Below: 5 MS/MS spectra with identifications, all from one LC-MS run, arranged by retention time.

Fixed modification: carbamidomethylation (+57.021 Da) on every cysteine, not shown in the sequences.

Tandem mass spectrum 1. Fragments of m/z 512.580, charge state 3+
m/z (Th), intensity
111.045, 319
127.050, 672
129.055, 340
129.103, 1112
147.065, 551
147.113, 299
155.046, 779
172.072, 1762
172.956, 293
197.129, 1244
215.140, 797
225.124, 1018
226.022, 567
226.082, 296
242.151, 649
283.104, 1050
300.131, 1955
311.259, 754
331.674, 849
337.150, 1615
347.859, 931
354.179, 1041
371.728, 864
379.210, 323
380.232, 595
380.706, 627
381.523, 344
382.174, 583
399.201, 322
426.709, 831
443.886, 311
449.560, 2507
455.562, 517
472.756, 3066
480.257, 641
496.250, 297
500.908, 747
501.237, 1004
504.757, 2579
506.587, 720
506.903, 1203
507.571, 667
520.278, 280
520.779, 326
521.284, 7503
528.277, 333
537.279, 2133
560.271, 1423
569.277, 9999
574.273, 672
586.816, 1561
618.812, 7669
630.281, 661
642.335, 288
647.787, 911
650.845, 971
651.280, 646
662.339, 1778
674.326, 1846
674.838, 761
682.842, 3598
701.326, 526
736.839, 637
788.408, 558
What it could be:
  GNQVERPQM(+15.99)TFGR: 90%
Mods: oxidation on M9 | Intensity explained: 54% | Protein: Protein SSX2 (SSX2, Q16385) | Residues: 91-103 | Neutral mass: 1534.718 Da
Matched peaks:
- y3, 379.21
- y4, 480.26
- y7++, 426.71
- y8++, 504.76
- y9++, 569.28
- y10++, 618.81
- y11++, 682.84
- y11+++, 455.56
- b2, 172.07
- b3, 300.13
- b4, 399.20
- y7-CH4SO, 788.41
- y8-CH4SO++, 472.76
- y9-CH4SO++, 537.28
- y9-H2O++, 560.27
- y10-CH4SO++, 586.82
- y11-CH4SO++, 650.85
- y11-NH3++, 674.33
- b2-NH3, 155.05
- b3-NH3, 283.10
- b4-NH3, 382.17
- p-H2O+++, 506.59

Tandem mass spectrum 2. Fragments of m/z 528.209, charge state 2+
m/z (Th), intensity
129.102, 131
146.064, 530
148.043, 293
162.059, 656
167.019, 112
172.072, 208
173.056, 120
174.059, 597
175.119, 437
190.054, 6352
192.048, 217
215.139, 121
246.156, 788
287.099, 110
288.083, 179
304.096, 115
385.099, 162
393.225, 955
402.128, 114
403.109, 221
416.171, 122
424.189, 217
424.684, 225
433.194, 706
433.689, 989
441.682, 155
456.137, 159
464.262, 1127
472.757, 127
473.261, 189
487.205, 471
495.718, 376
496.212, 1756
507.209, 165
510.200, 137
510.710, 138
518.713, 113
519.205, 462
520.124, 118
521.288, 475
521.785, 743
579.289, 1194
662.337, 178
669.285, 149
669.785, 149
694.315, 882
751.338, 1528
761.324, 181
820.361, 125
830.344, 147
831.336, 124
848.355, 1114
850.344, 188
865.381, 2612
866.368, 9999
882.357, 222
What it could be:
  (+43.01)-M(+15.99)NGDDAFAR: 90%
Mods: carbamylation on the N-terminus and oxidation on M1 | Intensity explained: 36% | Neutral mass: 1054.403 Da
Matched peaks:
- y1, 175.12
- y2, 246.16
- y3, 393.23
- y4, 464.26
- y5, 579.29
- y6, 694.32
- y7, 751.34
- y8, 865.38
- y8++, 433.19
- y8-NH3, 848.36
- y8-H2O++, 424.19
- y8-NH3++, 424.68
- p-CH4SO++, 496.21
- p-H2O++, 519.21
- internal-NGD, 287.10
- internal-GDD, 288.08
- internal-NGDD, 402.13

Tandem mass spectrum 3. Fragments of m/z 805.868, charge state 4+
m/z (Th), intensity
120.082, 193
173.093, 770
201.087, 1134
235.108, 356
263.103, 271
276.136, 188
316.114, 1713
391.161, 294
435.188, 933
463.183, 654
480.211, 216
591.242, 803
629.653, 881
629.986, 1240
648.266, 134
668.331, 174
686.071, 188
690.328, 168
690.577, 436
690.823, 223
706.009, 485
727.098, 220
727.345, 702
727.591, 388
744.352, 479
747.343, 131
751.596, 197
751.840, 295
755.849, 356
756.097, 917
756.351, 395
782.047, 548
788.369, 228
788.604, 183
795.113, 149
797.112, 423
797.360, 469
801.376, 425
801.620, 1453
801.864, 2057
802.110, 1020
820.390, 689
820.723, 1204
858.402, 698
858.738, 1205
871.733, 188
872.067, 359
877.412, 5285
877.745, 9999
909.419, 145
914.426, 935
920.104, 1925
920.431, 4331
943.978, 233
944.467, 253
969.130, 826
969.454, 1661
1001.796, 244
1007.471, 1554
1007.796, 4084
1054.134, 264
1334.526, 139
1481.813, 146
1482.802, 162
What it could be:
  AEDFQGNDLDNDPNRGNQVERPQMTFGR: 90%
Mods: none | Intensity explained: 81% | Protein: Protein SSX2 (SSX2, Q16385) | Residues: 76-103 | Neutral mass: 3219.443 Da
Matched peaks:
- y16++, 943.98
- y16+++, 629.65
- y18+++, 706.01
- y19+++, 744.35
- y20+++, 782.05
- y21+++, 820.39
- y22+++, 858.40
- y23+++, 877.41
- y24+++, 920.10
- y26+++, 1007.47
- y26++++, 755.85
- b2, 201.09
- b3, 316.11
- b4, 463.18
- b5, 591.24
- b6, 648.27
- b12, 1334.53
- a2, 173.09
- a4, 435.19
- p-NH3++++, 801.62
- internal-DFQ, 391.16
- immonium F, 120.08
- y16+++ isotope, 629.99
- y26++++ isotope, 756.10
- y26++++ 2nd isotope, 756.35
- p-NH3++++ isotope, 801.86
- p-NH3++++ 2nd isotope, 802.11
- y21+++ isotope, 820.72
- y22+++ isotope, 858.74
- y23+++ isotope, 877.75
- y24+++ isotope, 920.43
- y26+++ isotope, 1007.80

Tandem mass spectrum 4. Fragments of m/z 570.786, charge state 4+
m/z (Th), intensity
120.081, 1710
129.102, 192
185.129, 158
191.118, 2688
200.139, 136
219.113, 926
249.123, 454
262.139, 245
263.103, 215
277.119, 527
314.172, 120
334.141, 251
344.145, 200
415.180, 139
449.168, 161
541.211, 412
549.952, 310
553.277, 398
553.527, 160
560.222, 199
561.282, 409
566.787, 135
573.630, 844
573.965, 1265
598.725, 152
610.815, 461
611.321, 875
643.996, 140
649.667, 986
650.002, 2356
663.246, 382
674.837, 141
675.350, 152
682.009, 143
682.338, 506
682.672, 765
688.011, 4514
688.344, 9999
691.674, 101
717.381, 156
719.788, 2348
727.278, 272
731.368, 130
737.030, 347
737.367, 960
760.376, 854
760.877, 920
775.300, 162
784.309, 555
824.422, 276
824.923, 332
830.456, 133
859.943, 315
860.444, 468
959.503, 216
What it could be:
  AFDDIAKYFSKKEWEKM(+15.99)K: 90%
Mods: oxidation on M17 | Intensity explained: 71% | Neutral mass: 2279.115 Da
Matched peaks:
- y5, 737.37
- y11++, 760.38
- y12++, 824.42
- y12+++, 549.95
- y13++, 859.94
- y13+++, 573.63
- y14+++, 611.32
- y15+++, 649.67
- y16+++, 688.01
- y17+++, 737.03
- b2, 219.11
- b3, 334.14
- b4, 449.17
- y1-H2O, 129.10
- y2-NH3, 277.12
- y8-NH3++, 553.28
- a2, 191.12
- internal-DDIA, 415.18
- immonium F, 120.08
- y13+++ isotope, 573.97
- y16+++ isotope, 688.34
- y11++ isotope, 760.88
- y12++ isotope, 824.92
- y13++ isotope, 860.44

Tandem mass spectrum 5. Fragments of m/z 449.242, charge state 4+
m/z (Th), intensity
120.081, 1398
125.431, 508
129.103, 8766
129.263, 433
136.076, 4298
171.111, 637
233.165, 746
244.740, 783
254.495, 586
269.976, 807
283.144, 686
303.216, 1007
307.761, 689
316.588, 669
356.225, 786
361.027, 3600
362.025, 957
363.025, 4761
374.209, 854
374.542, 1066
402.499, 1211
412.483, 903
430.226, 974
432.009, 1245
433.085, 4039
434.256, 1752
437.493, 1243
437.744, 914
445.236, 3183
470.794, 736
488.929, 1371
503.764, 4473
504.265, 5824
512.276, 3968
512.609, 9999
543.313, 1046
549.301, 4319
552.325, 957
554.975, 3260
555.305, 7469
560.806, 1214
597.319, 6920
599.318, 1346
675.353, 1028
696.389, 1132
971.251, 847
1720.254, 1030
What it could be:
  MKASEKIFYVYMKR: 99%
Mods: none | Intensity explained: 30% | Protein: Protein SSX2 (SSX2, Q16385) | Residues: 40-53 | Neutral mass: 1792.939 Da
Matched peaks:
- y2, 303.22
- y3, 434.26
- y4, 597.32
- y5, 696.39
- y6++, 430.23
- y7++, 503.76
- y12+++, 512.28
- y13+++, 554.98
- b6, 675.35
- b10++, 599.32
- immonium F, 120.08
- immonium Y, 136.08

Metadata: organism=Homo sapiens. Digestion of the proteins employed trypsin. The peptide ions were fragmented by HCD.